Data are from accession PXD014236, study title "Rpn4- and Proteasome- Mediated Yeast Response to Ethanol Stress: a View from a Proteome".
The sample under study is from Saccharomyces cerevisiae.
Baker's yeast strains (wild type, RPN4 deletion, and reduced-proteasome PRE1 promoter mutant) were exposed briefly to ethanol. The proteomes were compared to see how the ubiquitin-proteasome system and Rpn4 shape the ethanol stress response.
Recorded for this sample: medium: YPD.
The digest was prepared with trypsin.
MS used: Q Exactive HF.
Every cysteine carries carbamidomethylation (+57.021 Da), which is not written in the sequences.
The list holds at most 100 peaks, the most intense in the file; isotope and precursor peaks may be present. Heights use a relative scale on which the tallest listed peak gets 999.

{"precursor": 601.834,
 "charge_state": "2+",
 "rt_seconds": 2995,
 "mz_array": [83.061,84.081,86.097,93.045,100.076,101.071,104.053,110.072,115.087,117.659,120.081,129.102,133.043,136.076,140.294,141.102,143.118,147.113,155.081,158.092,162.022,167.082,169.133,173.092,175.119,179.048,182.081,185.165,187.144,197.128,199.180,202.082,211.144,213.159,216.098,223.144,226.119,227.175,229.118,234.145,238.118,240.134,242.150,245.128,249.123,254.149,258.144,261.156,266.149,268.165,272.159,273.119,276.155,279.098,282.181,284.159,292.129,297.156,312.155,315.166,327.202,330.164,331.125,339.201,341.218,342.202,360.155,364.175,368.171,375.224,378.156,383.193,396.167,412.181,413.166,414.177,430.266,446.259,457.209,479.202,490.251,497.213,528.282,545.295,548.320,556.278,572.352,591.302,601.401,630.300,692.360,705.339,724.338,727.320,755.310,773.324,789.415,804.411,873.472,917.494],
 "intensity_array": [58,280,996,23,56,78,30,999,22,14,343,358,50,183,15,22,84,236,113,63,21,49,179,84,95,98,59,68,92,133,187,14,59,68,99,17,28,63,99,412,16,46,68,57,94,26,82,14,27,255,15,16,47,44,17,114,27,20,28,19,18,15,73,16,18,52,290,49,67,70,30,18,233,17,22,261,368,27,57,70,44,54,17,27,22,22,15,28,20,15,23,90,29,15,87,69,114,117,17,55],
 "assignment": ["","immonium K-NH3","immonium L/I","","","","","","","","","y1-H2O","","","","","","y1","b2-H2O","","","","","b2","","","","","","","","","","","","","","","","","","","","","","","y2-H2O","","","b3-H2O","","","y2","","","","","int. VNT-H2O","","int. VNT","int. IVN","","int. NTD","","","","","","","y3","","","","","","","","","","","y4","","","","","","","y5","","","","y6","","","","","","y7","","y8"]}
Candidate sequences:
1) ATLIVNTDVEK [almost certain]
Modified residues: none | Bond coverage: 9 of 10 | Protein: Signal recognition particle subunit SRP21 (SRP21, P32342) | Protein's organism: Saccharomyces cerevisiae | Observed mass: 1201.653 Da | Termini: one end was not made by the enzyme | Stretches of unproven order: A1-T2